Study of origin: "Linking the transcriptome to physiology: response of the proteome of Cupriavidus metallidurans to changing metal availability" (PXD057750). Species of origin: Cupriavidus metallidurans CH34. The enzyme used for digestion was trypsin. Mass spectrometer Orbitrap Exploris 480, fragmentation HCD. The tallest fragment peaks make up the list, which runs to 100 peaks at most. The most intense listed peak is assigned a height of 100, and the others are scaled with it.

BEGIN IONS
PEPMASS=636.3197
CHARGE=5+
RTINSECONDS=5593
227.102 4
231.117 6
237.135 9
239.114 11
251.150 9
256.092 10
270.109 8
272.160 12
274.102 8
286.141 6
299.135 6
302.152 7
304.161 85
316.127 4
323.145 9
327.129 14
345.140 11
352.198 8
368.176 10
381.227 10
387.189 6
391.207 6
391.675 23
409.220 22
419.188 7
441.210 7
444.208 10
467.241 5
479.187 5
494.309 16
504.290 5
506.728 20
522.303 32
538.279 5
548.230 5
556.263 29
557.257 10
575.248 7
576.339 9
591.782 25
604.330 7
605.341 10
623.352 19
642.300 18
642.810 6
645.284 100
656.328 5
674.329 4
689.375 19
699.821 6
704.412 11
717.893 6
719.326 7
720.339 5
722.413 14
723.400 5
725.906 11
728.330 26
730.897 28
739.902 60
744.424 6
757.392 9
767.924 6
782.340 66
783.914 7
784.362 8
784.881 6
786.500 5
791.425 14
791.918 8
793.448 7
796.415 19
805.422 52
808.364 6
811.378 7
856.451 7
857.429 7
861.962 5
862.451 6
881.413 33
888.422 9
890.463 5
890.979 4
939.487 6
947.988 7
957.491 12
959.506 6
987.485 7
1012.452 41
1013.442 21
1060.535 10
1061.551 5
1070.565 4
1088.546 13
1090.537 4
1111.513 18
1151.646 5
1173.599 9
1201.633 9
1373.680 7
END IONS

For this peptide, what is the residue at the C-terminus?
Arginine [R].

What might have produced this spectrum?
GLTHLTVATTRPETMLGDTAVMVHPEDER [secure, 99%]

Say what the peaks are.
y(5)+ 645.284; y(2)+ 304.161; y(6)+ 782.340; b(14)++ 739.902; b(15)++ 805.422; y(8)+ 1012.452; y(7)+ 881.413; b(5)+ 522.303; y(9)++ 556.263; b(14)-H2O++ 730.897; y(13)++ 728.330; y(10)++ 591.782; y(6)++ 391.675; b(4)+ 409.220; y(8)++ 506.728; b(15)-H2O++ 796.415; b(13)++ 689.375; b(6)+ 623.352; y(9)+ 1111.513; y(11)++ 642.300; a(5)+ 494.309; b(7)+ 722.413; b(3)+ 272.160; b(7)-H2O+ 704.412; internal TH 239.114; internal GDTA 345.140; internal MVH 368.176; b(6)-H2O+ 605.341; internal GDT-H2O 256.092; a(4)+ 381.227; y(5)++ 323.145; internal VH 237.135; internal HL 251.150; internal LTH 352.198; internal GDT 274.102; internal MLG 302.152; y(13)-H2O++ 719.326; y(3)+ 419.188; b(8)+ 793.448; y(7)++ 441.210; b(18)++ 947.988; y(14)++ 784.881; internal VM 231.117; y(12)++ 699.821; internal LGDT 387.189; b(4)-H2O+ 391.207; internal LGD 286.141; internal VMVH 467.241; b(5)-H2O+ 504.290; y(4)+ 548.230; b(16)++ 861.962; b(17)++ 890.463; b(11)+ 1151.646; internal HPED 479.187; internal PE 227.102

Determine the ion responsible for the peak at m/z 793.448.
What appears at m/z 793.448 is b(8)+, namely the first 8 residues (GLTHLTVA), charge 1+.

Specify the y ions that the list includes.
y2, y3, y4, y5, y6, y7, y8, y9, y10, y11, y12, y13 and y14.

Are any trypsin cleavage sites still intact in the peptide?
Count: 0.

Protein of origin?
Valine--tRNA ligase (valS, Q1LK19), residues 218 to 246.